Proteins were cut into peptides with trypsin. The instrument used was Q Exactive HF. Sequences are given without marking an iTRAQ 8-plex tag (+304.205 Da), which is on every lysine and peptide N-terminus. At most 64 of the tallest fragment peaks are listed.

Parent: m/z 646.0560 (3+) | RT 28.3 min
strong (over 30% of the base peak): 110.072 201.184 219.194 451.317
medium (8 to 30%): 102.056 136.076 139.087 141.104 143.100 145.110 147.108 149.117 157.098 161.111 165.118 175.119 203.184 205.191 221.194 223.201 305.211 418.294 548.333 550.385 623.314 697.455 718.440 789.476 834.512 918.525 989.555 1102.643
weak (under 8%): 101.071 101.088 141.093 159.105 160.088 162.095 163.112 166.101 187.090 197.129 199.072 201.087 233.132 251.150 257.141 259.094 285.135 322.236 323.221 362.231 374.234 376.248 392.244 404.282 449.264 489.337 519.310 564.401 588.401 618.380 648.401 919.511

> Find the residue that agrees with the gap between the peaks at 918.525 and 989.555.
The residue mass of alanine (A) is 71.037, which matches the gap of 71.030.

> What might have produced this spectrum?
{"GSVVAAEALHFVK": "99%"}

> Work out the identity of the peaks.
102.056 imm(E), 110.072 imm(H), 305.211 tag ion, 362.231 b1, 449.264 b2, 451.317 y1, 548.333 b3, 550.385 y2, 697.455 y3, 718.440 b5, 789.476 b6, 834.512 y4, 918.525 b7, 989.555 b8, 1102.643 b9

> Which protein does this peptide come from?
Potassium channel tetramerization domain containing 4 (A0A3Q1FEK4), residues 246 to 258.

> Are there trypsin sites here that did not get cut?
Count: 0.

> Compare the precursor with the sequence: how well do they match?
Theoretical m/z = 646.0540, thus error = +3.0 ppm.